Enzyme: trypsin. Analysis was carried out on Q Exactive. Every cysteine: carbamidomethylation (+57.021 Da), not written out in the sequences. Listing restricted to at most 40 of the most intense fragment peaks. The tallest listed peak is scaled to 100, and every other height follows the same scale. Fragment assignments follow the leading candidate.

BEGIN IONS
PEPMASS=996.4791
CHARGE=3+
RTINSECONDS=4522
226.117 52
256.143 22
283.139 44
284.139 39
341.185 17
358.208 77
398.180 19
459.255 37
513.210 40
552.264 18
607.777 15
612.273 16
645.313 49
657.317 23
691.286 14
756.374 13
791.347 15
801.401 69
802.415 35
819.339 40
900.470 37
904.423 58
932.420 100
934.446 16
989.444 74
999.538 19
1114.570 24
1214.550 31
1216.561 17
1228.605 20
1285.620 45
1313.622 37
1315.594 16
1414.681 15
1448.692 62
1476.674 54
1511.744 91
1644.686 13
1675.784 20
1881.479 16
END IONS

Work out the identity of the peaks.
358.208 (y3 +PNK) | 459.255 (y4 +T) | 645.313 (y6 +GE) | 801.401 (y8 +GV) | 900.470 (y9 +V) | 999.538 (y10 +V) | 1114.570 (y11 +D) | 1228.605 (y12 +N) | 1414.681 (y13 +W) | 1511.744 (y14 +P) | 756.374 (y14^2) | 691.286 (b6) | 819.339 (b7 +Q) | 932.420 (b8 +I) | 989.444 (b9 +G) | 1214.550 (b11 +PQ) | 607.777 (b11^2) | 1313.622 (b12 +V) | 657.317 (b12^2) | 1476.674 (b13 +Y) | 1315.594 (b24^2) | 341.185 (y3-NH3) | 791.347 (a7) | 904.423 (a8) | 1285.620 (a12) | 1448.692 (a13) | 226.117 (PQ internal) | 256.143 (PW-CO internal) | 283.139 (GPQ internal) | 284.139 (PW internal) | 398.180 (PWN internal) | 513.210 (PWND internal) | 612.273 (PWNDV internal)

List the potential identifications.
RTESGCQIGPQVYPWNDVVGVGETPNK
Posterior probability: 99%
Also possible: n/a

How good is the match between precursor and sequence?
Against the calculated m/z of 996.4820, the error is -3.0 ppm.

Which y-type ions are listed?
y3, y4, y6, y8, y9, y10, y11, y12, y13 and y14.

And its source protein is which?
Uncharacterized protein (NITMOv2_0183, A0A0K2G6Q0), residues 29 to 55.